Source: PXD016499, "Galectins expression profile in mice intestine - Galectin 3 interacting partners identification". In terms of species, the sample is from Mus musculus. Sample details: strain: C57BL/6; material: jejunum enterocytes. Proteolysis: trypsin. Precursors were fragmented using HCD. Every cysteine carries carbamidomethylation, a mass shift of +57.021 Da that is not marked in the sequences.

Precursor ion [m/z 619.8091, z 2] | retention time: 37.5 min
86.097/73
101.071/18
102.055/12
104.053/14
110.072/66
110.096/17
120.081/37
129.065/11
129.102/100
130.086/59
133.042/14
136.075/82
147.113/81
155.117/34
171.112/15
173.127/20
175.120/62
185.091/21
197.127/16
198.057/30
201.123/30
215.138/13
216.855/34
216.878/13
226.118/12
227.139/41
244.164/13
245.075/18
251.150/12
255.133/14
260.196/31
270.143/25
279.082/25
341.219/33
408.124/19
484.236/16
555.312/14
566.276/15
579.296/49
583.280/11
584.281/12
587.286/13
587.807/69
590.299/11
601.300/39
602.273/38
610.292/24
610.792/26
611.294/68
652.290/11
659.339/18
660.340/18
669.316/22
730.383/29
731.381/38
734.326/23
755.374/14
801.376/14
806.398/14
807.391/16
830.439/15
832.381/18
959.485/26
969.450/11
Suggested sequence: [Delta:H(2)C(2)]-KDVDNAYM[Oxidation]IK (50%)
Peak annotations: {"86.10": "immonium L/I", "104.05": "immonium M", "129.10": "y1-18", "130.09": "y1-17", "136.08": "immonium Y", "147.11": "y1", "155.12": "b1", "260.20": "y2", "270.14": "b2", "341.22": "a3", "484.24": "b4", "587.81": "precursor-64^2+", "611.29": "precursor-17^2+", "652.29": "b6-17", "669.32": "b6", "755.37": "y6", "806.40": "y7-64", "832.38": "b7"}